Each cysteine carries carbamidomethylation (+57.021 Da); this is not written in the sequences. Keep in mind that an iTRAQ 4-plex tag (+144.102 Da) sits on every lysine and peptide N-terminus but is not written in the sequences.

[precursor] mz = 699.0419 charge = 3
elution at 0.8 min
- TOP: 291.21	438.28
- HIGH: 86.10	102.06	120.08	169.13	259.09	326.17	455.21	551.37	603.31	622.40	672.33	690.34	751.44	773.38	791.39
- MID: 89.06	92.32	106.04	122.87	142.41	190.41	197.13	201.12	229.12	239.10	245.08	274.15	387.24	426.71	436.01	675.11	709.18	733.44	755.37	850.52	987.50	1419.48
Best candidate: EISESTPVEEVEALFK
ID confidence: confident, 99%
Molecular formula: C88[13C]6H151N19[15N]2O32
Mass error: +3.0 ppm
Intensity explained: 89%
Cleavages seen: 12 of 15
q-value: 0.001
Neutral mass: 2094.104 Da
Residues whose order the peaks leave open: S3-E4, P7-V8
Peak annotations: y1 291.21, y2 438.28, y3 551.37, y4 622.40, y5 751.44, y6 850.52, b1 274.15, b2 387.24, b4 603.31, b5 690.34, b6 791.39, b8 987.50, y5-H2O 733.44, b5-H2O 672.33, b6-H2O 773.38, internal PV-CO 169.13, internal PV 197.13, internal IS 201.12, internal VE 229.12, internal EE 259.09, internal PVE 326.17, internal PVEE 455.21, immonium L/I 86.10, immonium E 102.06, immonium F 120.08

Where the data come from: Conditions of this sample: organism: Helicobacter pylori. The enzyme used for digestion was trypsin.